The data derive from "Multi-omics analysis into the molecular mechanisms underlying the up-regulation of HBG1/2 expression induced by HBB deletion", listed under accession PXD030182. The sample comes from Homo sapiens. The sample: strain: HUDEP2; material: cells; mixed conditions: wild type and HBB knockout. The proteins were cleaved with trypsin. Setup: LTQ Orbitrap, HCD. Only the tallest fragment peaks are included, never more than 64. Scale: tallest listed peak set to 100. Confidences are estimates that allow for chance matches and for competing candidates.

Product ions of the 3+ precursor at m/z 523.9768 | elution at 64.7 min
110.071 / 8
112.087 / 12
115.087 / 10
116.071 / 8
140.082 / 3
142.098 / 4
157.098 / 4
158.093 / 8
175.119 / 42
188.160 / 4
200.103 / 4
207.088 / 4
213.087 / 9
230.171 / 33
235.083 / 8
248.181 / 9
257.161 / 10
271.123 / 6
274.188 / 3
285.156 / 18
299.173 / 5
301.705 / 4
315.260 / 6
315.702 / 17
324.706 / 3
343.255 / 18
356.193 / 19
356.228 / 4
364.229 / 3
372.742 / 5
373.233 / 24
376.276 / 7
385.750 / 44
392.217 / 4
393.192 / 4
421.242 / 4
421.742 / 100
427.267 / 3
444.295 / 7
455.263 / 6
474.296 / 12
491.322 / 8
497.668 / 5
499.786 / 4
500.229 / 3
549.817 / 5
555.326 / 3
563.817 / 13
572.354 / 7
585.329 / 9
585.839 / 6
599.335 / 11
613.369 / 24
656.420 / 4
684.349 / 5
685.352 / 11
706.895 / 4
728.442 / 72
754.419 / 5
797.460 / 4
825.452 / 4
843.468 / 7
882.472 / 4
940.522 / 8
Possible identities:
1. [TMT6plex]-LMRPN[Deamidated]GVQAVVR [0.99]
Modified residues: a TMT 6/10/11-plex tag on the N-terminus and deamidation on N5; Chemical formula: C65[13C]4H121N20[15N]O18S; Theoretical neutral mass: 1568.9024 Da; Precursor error: +3.9 ppm; Matched intensity: 68%; Bond coverage: 10 of 11; Residues the ladder does not order: G6-V7
Identified fragments:
mz,ion
112.09,imm R-NH3
157.10,int GV
158.09,y1-NH3
175.12,y1
200.10,int QA
213.09,int PN[Deamidated]
230.17,whole tag
257.16,y2-NH3
274.19,y2
285.16,int GVQ
299.17,int VQA
315.26,a1
315.70,b3^2
343.26,b1
356.19,int GVQA
356.23,y3-NH3
364.23,b4^2
421.74,b5^2
427.27,y4-NH3
444.30,y4
474.30,b2
499.79,b7^2
500.23,int MRPN[Deamidated]
555.33,y5-NH3
563.82,b8^2
572.35,y5
599.34,b9^2
613.37,b3-NH3
728.44,y7
825.45,b5-NH3
843.47,y8
882.47,b6-NH3
940.52,y9